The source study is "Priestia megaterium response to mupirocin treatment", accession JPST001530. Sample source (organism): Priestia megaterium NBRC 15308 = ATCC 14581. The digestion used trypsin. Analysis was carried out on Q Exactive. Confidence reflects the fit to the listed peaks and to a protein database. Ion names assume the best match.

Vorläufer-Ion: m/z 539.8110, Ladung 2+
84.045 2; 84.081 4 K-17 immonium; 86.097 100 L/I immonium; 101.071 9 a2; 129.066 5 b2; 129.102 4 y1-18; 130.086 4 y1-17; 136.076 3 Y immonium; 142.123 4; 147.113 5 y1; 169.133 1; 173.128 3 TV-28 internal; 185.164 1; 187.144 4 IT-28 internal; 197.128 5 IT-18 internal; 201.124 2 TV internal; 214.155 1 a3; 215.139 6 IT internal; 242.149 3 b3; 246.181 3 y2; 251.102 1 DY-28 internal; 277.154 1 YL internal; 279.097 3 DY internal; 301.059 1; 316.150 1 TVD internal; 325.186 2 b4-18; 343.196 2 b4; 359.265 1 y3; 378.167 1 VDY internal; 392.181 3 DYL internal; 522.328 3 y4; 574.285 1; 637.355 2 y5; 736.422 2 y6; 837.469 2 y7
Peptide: GAITVDYLVK
Chance of being right: 0.99
Chemical formula: C50H83N11O15
Precursor error: +0.4 ppm
Bonds covered: 8 of 9
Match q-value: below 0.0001
Species: Priestia megaterium
Precursor neutral mass: 1077.607 Da
Residues the ladder does not order: G1-A2